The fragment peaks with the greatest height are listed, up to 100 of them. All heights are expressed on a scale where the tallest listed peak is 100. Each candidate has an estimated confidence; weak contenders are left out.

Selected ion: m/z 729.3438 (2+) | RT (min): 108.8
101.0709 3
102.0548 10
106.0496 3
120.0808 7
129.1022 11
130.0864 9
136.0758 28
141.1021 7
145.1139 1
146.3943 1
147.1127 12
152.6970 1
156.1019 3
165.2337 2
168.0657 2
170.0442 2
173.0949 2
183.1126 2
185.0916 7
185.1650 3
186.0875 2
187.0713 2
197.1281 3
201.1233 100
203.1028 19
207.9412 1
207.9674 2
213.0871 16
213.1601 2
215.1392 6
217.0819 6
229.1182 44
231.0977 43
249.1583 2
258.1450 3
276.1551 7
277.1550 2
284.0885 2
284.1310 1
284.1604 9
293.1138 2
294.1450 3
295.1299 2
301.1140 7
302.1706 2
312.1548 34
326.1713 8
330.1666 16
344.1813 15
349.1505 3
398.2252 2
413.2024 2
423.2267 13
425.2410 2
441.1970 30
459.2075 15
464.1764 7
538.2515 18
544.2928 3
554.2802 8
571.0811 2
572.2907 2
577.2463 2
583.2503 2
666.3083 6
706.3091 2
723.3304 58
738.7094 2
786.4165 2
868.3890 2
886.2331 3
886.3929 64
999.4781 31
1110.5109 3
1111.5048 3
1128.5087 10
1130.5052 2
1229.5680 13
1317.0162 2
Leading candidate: DLTELYGQDFEK
Est. probability: 99%
Calculated mass: 1456.6722 Da
Mass error: +0.6 ppm
Bonds covered: 10 of 11
From protein: Ribonucleoside-diphosphate reductase subunit alpha (nrdA, P55982)
Location: 354-365
Precursor neutral mass: 1456.673 Da
Residues whose order the peaks leave open: D1-L2
Identified fragments:
- y_1 +K, 147.1127
- y_2 +E, 276.1551
- y_3 +F, 423.2267
- y_4 +D, 538.2515
- y_5 +Q, 666.3083
- y_6 +G, 723.3304
- y_7 +Y, 886.3929
- y_8 +L, 999.4781
- y_10 +TE, 1229.5680
- b_2 +DL, 229.1182
- b_3 +T, 330.1666
- b_4 +E, 459.2075
- b_5 +L, 572.2907
- y_1-H2O, 129.1022
- y_1-NH3, 130.0864
- y_2-H2O, 258.1450
- y_6-NH3, 706.3091
- y_7-H2O, 868.3890
- y_9-H2O, 1110.5109
- b_3-H2O, 312.1548
- b_4-H2O, 441.1970
- b_5-H2O, 554.2802
- a_2, 201.1233
- a_3, 302.1706
- internal-GQ, 186.0875
- internal-LT-H2O, 197.1281
- internal-TE-CO, 203.1028
- internal-TE-H2O, 213.0871
- internal-LT, 215.1392
- internal-TE, 231.0977
- internal-LY-CO, 249.1583
- internal-LY, 277.1550
- internal-GQD, 301.1140
- internal-LTE-H2O, 326.1713
- internal-LTE, 344.1813
- internal-YGQ, 349.1505
- internal-YGQD, 464.1764
- Q immonium, 101.0709
- E immonium, 102.0548
- F immonium, 120.0808
- Y immonium, 136.0758
- y_9-H2O iso1, 1111.5048

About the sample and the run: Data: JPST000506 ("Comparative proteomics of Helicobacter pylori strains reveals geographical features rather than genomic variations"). Conditions of this sample: organism: Helicobacter pylori. Digest: trypsin.